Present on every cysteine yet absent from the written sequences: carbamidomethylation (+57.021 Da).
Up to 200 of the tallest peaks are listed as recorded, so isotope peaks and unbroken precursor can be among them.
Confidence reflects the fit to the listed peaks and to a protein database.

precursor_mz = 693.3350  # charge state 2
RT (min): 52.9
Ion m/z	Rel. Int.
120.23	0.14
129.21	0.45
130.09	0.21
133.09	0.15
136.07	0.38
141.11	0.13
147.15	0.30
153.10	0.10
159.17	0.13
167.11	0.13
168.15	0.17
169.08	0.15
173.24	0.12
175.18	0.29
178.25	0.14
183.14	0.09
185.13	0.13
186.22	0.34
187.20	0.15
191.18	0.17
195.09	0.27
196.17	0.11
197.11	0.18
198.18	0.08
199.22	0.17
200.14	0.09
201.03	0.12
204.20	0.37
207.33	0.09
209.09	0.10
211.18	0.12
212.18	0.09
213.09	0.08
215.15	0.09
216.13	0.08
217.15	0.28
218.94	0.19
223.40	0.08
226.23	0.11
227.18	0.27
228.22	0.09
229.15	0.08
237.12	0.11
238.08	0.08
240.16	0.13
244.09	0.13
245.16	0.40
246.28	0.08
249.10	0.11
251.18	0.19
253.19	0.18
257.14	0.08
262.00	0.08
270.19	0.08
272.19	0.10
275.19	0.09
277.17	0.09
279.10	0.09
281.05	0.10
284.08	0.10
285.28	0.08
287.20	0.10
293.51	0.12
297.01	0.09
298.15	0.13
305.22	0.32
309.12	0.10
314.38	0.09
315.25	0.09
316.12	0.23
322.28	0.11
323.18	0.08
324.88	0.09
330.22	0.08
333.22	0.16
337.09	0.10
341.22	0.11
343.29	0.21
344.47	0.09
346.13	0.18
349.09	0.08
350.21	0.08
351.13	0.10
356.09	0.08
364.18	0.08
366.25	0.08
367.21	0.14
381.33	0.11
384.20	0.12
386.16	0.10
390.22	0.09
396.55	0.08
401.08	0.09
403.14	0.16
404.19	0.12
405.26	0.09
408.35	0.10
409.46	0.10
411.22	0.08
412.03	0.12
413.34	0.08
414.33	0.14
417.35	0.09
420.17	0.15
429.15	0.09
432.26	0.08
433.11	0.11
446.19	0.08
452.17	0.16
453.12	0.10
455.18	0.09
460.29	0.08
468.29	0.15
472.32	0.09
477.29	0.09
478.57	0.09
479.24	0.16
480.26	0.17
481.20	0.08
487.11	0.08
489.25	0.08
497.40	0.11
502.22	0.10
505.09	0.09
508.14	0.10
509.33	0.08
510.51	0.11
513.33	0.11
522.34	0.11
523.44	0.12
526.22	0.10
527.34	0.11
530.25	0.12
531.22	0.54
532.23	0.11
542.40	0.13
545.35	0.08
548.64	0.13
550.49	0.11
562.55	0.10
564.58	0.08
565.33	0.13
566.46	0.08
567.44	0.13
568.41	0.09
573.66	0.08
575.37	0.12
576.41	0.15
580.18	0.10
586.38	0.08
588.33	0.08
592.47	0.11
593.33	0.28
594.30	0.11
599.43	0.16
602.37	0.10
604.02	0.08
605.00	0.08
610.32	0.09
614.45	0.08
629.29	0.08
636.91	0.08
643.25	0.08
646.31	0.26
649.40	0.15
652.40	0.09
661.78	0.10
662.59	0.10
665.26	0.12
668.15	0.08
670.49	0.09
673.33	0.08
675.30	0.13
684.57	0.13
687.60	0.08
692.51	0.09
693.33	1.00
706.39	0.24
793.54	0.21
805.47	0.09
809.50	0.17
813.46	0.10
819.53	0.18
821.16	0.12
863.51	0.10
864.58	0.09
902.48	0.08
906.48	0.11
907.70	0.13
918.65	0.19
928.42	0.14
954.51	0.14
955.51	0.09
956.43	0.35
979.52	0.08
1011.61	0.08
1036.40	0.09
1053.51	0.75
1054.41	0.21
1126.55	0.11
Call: QGFPFYDKPMR (firm)
Modifications: none | Elemental formula: C65H92N16O16S | Error: -3.1 ppm | Share of listed intensity explained: 16% | Bond coverage: 7 of 10 | Protein match: U1 small nuclear ribonucleoprotein A (SNRPA, P09012) | Protein's organism: Homo sapiens | Precursor neutral mass: 1384.655 Da | Order not shown by the fragments: Q1-G2, F5-Y6, P9-M10
Fragment ions:
136.07 imm. Y
175.18 y1
186.22 b2
305.22 a3
316.12 b3-NH3
333.22 b3
403.14 y3
513.33 y4-H2O
531.22 y4
532.23 y4 isotope
646.31 y5
684.57 precursor-H2O^2+
956.43 y7
1053.51 y8
1054.41 y8 isotope

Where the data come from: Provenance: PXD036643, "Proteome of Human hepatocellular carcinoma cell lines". The biological source of the sample is Homo sapiens. Sample conditions: run type: fraction series; strain: HCCLM3; material: cultured cells; health: hepatocellular carcinoma; medium: DMEM with 10% fetal bovine serum; extract: whole-cell lysate tryptic peptides, high-pH reversed-phase fractionated; fraction: 6. Cleaved with trypsin. How were the spectra acquired? On Q Exactive HF, using HCD. Expect fragment mass errors of up to 0.5 m/z.